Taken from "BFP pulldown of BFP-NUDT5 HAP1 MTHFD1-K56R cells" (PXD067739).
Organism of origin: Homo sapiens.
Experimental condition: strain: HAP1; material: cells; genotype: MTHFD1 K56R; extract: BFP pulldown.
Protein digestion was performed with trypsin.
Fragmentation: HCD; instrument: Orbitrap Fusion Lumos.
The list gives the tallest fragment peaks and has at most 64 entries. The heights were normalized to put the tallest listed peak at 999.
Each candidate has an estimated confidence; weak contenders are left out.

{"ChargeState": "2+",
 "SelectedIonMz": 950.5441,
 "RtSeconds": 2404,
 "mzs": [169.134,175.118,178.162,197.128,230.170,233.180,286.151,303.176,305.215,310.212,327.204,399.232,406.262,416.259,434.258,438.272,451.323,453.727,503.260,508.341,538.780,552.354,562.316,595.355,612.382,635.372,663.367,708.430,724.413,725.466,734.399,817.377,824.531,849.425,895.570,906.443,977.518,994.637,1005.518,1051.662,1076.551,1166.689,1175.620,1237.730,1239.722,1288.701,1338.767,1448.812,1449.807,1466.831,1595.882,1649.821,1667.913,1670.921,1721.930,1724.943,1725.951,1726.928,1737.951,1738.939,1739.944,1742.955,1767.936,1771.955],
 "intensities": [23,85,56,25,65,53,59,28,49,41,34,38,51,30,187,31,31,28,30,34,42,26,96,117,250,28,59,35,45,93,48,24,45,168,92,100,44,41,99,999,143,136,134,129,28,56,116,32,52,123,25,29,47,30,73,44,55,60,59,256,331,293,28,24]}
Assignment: (tmtpro)-EQTADGVAVIPVLQR
Estimated confidence: secure
Close rivals: -
Modified residues: a TMTpro tag on the N-terminus
Elemental formula: C77[13C]7H143N21[15N]2O26
Precursor error: -0.7 ppm
Share of listed intensity explained: 69%
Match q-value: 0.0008
Source protein: ADP-sugar pyrophosphatase (NUDT5, Q9UKK9)
Protein's organism: Homo sapiens
Stretches of unproven order: P11-V12
Explained peaks: 175.118 y_1+ | 303.176 y_2+ | 416.259 y_3+ | 612.382 y_5+ | 725.466 y_6+ | 824.531 y_7+ | 895.570 y_8+ | 994.637 y_9+ | 1051.662 y_10+ | 1166.689 y_11+ | 1237.730 y_12+ | 1338.767 y_13+ | 1466.831 y_14+ | 434.258 b_1+ | 562.316 b_2+ | 663.367 b_3+ | 734.399 b_4+ | 849.425 b_5+ | 906.443 b_6+ | 1005.518 b_7+ | 1076.551 b_8+ | 1175.620 b_9+ | 1288.701 b_10+ | 1725.951 b_14+ | 286.151 y_2-NH3+ | 399.232 y_3-NH3+ | 595.355 y_5-NH3+ | 708.430 y_6-NH3+ | 1448.812 y_14-H2O+ | 1449.807 y_14-NH3+ | 406.262 a_1+ | 635.372 a_3+ | 977.518 a_7+ | 169.134 internal PV-CO | 197.128 internal PV | 310.212 internal VIP | 327.204 internal GVAV | 438.272 internal PVLQ | 305.215 cleaved tag